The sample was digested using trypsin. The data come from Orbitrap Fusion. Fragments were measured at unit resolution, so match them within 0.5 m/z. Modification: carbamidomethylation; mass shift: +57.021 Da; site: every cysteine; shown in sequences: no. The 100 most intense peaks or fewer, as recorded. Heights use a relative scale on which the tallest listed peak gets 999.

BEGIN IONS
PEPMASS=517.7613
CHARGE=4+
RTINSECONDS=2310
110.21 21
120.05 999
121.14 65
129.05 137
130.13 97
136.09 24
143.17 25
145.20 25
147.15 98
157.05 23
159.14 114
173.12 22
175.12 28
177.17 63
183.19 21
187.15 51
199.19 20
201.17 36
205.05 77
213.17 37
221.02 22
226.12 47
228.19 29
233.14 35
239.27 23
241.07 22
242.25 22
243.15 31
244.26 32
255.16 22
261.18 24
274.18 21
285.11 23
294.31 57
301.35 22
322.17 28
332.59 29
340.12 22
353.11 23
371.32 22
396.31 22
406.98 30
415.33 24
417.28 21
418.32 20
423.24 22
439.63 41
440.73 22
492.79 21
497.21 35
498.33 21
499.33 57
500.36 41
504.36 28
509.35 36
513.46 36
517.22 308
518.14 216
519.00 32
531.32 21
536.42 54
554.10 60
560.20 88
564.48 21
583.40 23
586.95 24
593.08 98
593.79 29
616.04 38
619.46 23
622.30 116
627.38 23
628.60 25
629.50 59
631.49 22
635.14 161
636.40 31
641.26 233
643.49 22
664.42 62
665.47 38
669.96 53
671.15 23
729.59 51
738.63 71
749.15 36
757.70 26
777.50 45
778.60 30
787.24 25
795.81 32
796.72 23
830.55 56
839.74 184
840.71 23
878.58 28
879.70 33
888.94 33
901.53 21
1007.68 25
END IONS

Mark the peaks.
120.05 [F immonium], 641.26 [y17+++], 839.74 [y14++], 635.14 [y17-H2O+++], 129.05 [y1-H2O], 622.30 [y16+++], 147.15 [y1], 593.08 [y15+++ or b6], 560.20 [y14+++ or y9-H2O++], 205.05 [b2], 664.42 [y5], 294.31 [y2], 536.42 [y4], 777.50 [y6], 878.58 [y7], 1007.68 [y8]

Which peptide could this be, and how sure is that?
FGSVSDHTTEETLKELFK, confident, 99%

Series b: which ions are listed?
b2.